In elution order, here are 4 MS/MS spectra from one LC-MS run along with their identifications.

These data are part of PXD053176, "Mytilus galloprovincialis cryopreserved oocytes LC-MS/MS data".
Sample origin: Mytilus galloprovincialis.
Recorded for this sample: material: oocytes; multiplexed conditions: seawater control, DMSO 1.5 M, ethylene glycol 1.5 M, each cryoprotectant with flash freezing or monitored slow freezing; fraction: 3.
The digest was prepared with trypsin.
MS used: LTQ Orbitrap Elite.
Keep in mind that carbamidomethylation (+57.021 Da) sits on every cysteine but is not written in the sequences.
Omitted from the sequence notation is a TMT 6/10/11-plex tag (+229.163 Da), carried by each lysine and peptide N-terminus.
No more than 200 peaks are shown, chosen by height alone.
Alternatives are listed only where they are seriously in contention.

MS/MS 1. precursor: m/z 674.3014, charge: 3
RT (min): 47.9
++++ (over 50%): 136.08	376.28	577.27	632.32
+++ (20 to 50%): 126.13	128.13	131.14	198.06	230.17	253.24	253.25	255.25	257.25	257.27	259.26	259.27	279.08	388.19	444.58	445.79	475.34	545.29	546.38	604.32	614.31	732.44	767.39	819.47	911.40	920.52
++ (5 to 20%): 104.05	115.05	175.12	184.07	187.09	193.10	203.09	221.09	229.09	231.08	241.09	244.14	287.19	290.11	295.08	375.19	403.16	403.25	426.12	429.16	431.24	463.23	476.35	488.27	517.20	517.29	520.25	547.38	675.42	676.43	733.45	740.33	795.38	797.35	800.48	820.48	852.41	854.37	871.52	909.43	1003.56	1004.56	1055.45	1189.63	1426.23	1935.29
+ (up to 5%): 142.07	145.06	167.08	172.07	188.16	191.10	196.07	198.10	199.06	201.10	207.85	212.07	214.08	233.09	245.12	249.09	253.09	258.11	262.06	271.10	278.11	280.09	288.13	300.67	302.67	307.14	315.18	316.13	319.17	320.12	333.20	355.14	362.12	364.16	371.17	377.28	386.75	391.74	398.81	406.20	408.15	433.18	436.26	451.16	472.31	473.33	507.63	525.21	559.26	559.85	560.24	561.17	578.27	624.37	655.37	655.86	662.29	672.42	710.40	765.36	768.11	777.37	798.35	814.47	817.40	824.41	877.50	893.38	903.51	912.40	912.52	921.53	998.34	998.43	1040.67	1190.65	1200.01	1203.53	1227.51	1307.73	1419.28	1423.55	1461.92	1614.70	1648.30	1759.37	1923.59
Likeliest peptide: GGSGGSYGGGGSGGGYGGGSGSR (confident, 99%)
Bonds covered: 20 of 22 | Taxon: Homo sapiens
Identified fragments: 126.13 (reporter); 128.13 (reporter); 131.14 (reporter); 136.08 (immonium Y); 172.07 (internal GGG); 175.12 (y1+); 229.09 (internal GGGG); 230.17 (whole tag); 244.14 (y2-H2O+); 245.12 (y2-NH3+); 278.11 (internal YGG); 287.19 (b1+); 319.17 (y3+); 388.19 (y4-H2O+); 403.25 (a3+); 406.20 (y4+); 431.24 (b3+); 463.23 (y5+); 488.27 (b4+); 517.29 (a5+); 520.25 (y6+); 545.29 (b5+); 559.26 (y7-H2O+); 560.24 (y7-NH3+); 577.27 (y7+); 578.27 (y7+ isotope); 604.32 (a6+); 614.31 (b6-H2O+); 632.32 (b6+); 740.33 (y8+); 767.39 (a7+); 777.37 (b7-H2O+); 795.38 (b7+); 797.35 (y9+); 798.35 (y9+ isotope); 824.41 (a8+); 852.41 (b8+); 854.37 (y10+); 893.38 (y11-H2O+); 909.43 (b9+); 911.40 (y11+); 912.40 (y11+ isotope); 998.43 (y12+); 1055.45 (y13+)

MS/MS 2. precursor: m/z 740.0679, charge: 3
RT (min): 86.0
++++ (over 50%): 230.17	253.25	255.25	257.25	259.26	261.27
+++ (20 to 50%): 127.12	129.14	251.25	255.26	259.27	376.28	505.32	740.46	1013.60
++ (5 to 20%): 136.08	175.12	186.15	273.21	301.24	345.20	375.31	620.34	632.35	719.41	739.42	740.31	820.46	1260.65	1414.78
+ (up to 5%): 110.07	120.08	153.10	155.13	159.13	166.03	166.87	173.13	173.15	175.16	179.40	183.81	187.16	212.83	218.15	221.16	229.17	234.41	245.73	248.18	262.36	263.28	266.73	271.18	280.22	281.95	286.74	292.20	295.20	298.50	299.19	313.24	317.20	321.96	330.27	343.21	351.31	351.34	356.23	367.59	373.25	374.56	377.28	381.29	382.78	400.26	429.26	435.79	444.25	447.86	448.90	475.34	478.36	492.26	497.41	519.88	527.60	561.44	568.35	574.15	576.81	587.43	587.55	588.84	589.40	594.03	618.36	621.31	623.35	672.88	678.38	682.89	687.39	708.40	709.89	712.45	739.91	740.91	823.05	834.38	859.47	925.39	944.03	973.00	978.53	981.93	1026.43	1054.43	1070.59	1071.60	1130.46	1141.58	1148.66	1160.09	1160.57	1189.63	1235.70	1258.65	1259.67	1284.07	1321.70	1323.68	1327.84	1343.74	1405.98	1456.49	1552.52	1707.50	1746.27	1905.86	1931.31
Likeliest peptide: KM(ox)EVDYSATVDEK (fairly confident, 90%)
Bonds covered: 7 of 12 | Taxon: Mytilus galloprovincialis
Identified fragments: 127.12 (reporter); 129.14 (reporter); 136.08 (immonium Y); 230.17 (whole tag); 376.28 (y1+); 377.28 (y1+ isotope); 505.32 (y2+); 587.43 (b1+); 620.34 (y3+); 719.41 (y4+); 820.46 (y5+); 978.53 (y7+); 1013.60 (b5-CH4SO+)

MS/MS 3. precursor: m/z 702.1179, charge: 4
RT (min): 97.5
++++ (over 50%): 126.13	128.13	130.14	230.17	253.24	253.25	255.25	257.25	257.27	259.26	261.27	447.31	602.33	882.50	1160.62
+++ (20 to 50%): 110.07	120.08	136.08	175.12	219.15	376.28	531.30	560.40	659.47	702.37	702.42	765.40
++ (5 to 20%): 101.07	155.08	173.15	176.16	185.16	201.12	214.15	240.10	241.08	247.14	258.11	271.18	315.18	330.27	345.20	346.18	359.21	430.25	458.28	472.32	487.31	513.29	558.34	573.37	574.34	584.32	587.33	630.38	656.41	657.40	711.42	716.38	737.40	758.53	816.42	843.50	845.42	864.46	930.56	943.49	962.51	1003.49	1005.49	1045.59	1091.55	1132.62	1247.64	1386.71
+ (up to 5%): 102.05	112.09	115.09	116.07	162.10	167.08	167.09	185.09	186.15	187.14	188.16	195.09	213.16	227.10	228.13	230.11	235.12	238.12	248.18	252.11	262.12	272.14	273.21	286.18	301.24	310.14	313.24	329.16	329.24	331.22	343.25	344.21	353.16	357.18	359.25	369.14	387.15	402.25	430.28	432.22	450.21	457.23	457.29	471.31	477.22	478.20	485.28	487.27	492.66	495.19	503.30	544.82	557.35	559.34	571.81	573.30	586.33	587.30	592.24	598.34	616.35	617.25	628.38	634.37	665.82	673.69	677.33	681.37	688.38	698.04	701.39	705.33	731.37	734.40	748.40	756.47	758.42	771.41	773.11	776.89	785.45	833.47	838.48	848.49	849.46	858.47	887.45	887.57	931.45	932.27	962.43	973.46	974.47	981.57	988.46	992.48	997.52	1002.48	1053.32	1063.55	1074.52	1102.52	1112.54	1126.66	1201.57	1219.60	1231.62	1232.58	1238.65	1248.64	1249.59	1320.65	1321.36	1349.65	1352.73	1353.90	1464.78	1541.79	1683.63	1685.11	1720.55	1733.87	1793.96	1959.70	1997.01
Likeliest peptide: EATAYVPGEGHNLQEHSVVLVGGGR (confident, 99%)
Bonds covered: 12 of 24
Identified fragments: 101.07 (immonium Q); 102.05 (immonium E); 110.07 (immonium H); 112.09 (immonium R-NH3); 126.13 (reporter); 128.13 (reporter); 130.14 (reporter); 136.08 (immonium Y); 175.12 (y1+); 230.17 (whole tag); 272.14 (y3-NH3+); 286.18 (internal SVV); 329.16 (y4-NH3+); 331.22 (a1+); 346.18 (y4+); 359.21 (b1+); 402.25 (a2+); 430.25 (b2+); 478.20 (internal PGEGH); 503.30 (a3+); 513.29 (b3-H2O+); 531.30 (b3+); 558.34 (y6+); 559.34 (y6+ isotope); 574.34 (a4+); 584.32 (b4-H2O+); 592.24 (internal PGEGHN); 602.33 (b4+); 657.40 (y7+); 737.40 (a5+); 756.47 (y8+); 765.40 (b5+); 816.42 (y24+++); 843.50 (y9+); 864.46 (b6+); 973.46 (b16-NH3++)

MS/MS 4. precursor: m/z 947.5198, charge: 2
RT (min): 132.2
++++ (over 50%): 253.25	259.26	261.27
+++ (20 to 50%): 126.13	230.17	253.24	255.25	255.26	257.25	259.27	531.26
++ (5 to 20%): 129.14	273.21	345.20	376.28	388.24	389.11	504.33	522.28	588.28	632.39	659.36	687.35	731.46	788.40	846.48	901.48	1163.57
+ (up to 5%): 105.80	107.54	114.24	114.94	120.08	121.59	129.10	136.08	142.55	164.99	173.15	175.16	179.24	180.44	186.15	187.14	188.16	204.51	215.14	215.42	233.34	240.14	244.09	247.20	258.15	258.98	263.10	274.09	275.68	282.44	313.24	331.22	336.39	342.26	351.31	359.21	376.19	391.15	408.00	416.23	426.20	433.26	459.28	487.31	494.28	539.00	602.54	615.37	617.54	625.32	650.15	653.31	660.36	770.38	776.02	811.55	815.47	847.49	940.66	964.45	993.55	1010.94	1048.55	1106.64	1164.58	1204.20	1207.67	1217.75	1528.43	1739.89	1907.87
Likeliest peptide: DADGVTLFDVQQK (confident, 99%)
Bonds covered: 12 of 12 | Taxon: Mytilus galloprovincialis
Identified fragments: 120.08 (immonium F); 126.13 (reporter); 129.14 (reporter); 230.17 (whole tag); 240.14 (internal GVT-H2O); 244.09 (internal ADG); 258.15 (internal GVT); 345.20 (b1+); 376.19 (internal LFD); 376.28 (y1+); 388.24 (a2+); 416.23 (b2+); 487.31 (y2-NH3+); 504.33 (y2+); 531.26 (b3+); 588.28 (b4+); 615.37 (y3-NH3+); 632.39 (y3+); 659.36 (a5+); 660.36 (a5+ isotope); 687.35 (b5+); 731.46 (y4+); 770.38 (b6-H2O+); 788.40 (b6+); 846.48 (y5+); 847.49 (y5+ isotope); 901.48 (b7+); 993.55 (y6+); 1048.55 (b8+); 1106.64 (y7+); 1163.57 (b9+); 1164.58 (b9+ isotope)